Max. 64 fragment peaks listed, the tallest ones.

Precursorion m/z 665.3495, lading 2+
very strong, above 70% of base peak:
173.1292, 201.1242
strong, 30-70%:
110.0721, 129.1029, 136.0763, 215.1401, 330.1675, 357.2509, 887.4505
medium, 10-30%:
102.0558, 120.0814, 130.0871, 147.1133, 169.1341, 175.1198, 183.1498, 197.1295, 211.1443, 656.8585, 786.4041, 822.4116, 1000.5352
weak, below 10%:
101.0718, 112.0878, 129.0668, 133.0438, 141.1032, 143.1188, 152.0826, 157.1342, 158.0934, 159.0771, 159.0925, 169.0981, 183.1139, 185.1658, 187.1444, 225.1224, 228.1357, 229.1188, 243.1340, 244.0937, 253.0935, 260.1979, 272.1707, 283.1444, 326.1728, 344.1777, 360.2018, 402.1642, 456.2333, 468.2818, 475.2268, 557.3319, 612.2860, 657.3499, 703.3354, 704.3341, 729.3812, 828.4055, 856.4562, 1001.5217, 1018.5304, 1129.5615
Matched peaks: 147.1133 y1 +K, 260.1979 y2 +L, 357.2509 y3 +P, 557.3319 y5 +AE, 729.3812 y7 +GD, 786.4041 y8 +G, 887.4505 y9 +T, 1000.5352 y10 +I, 201.1242 b2 +SL, 330.1675 b3 +E, 129.1029 y1-H2O, 130.0871 y1-NH3, 468.2818 y4-H2O, 183.1139 b2-H2O, 173.1292 a2, 159.0771 internal TG, 183.1498 internal PL-CO, 187.1444 internal IT-CO, 197.1295 internal IT-H2O, 211.1443 internal PL, 215.1401 internal IT, 225.1224 internal LE-H2O, 243.1340 internal LE, 244.0937 internal GDA, 102.0558 immonium E
Best match: SLEITGGDAEPLK (confident, 99%)
Modified residues: none; Chemical formula: C57H96N14O22; Calculated mass: 1328.6824 Da; Organism: Kuenenia stuttgartiensis; Residues whose order the peaks leave open: S1-L2, G7-D8, A9-E10

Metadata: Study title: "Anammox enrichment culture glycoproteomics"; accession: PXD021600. Organisms in this study: Candidatus Kuenenia stuttgartensis and Candidatus Brocadia sapporoensis. Bead-beating lysis, TCA precipitation, reduction/alkylation, trypsin digestion, HLB desalting, optional ZIC glycopeptide enrichment or in-gel digestion; nanoLC C18 on Q Exactive Plus, DDA top10 (MS2 17K or 140K resolution). The sample: material: enrichment culture biomass. Proteolytic enzyme: trypsin. Dissociation method: HCD.